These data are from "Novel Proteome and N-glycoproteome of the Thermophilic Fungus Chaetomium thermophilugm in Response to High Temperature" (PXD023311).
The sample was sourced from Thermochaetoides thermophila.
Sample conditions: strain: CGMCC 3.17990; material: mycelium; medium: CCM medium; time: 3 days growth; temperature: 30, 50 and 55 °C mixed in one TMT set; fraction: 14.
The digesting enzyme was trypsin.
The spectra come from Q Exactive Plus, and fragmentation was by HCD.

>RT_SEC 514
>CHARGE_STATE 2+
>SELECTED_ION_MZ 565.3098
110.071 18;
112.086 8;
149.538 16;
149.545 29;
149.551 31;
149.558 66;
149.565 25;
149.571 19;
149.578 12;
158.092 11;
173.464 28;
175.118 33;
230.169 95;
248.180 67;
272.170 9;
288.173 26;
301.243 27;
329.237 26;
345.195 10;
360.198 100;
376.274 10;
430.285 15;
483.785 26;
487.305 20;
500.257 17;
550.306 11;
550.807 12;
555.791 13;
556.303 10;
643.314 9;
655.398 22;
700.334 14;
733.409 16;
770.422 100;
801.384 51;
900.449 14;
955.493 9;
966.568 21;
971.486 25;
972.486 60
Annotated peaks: R-NH3 immonium = 112.086; y1-NH3 = 158.092; y1 = 175.118; tag ion = 230.169; a1 = 301.243; b1 = 329.237; y3 = 360.198; b2 = 430.285; b3 = 487.305; parent-H2O++ = 556.303; y6 = 643.314; b5 = 655.398; y7 = 700.334; b6 = 770.422; y8 = 801.384; b8 = 955.493
Putative peptide: (tmt)-VTGPADQGR (0.99)
Mods: a TMT 6/10/11-plex tag on the N-terminus
Calculated mass: 1128.6090 Da
Explained intensity: 49%
Cleavages seen: 6 of 8
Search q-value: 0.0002
From protein: Ectonucleotide pyrophosphatase/phosphodiesterase-like protein (CTHT_0014500, G0S1R1)
Protein positions: 772-780
Organism: Chaetomium thermophilum